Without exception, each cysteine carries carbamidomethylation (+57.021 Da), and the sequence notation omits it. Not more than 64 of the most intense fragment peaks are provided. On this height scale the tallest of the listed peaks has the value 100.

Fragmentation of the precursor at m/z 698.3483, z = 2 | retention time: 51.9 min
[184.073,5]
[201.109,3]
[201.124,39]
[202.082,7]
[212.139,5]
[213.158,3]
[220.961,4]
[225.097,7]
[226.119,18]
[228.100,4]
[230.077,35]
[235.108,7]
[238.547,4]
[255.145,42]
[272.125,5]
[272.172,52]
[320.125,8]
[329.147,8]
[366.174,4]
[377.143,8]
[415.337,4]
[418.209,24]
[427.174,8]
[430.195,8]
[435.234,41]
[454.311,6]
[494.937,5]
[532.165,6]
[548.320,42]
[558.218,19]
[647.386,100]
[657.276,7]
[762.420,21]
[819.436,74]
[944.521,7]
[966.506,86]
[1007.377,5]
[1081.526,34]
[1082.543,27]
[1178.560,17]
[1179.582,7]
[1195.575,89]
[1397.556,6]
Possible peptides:
* TVNDFGDVIYPR | 0.99
Modified residues: none
Chemical formula: C63H94N16O20
Calculated monoisotopic mass: 1394.6830 Da
Intensity explained: 82%
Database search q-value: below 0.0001
Fragment matches:
ion	m/z
y5	647.386
y10	1195.575
y8	966.506
y7	819.436
y2	272.172
y2-NH3	255.145
y4	548.320
y3	435.234
b2	201.124
int. ND	230.077
y9	1081.526
y3-NH3	418.209
y6	762.420
y10-NH3	1178.560
int. VND	329.147
b4	430.195
int. NDF	377.143
int. DFG	320.125
int. ND-CO	202.082
int. GDV	272.125
int. VI	213.158

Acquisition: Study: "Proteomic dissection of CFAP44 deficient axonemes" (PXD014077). The biological material was derived from Leishmania mexicana MHOM/GT/2001/U1103. The study asks how loss of the axonemal protein CFAP44 changes the protein composition of the Leishmania mexicana flagellar axoneme. Flagellar skeletons were purified from CFAP44 knockout promastigotes and the parental Cas9 T7 line and compared by label-free quantitative proteomics. The sample: strain: MHOM/GT/2001/U1103 Cas9 T7; material: flagellar skeletons (axonemes) of promastigotes; genotype: parental (Cas9 T7); extract: detergent- and salt-insoluble flagellar skeleton fraction. Peptides were generated by digestion with trypsin. Acquired on Q Exactive with HCD.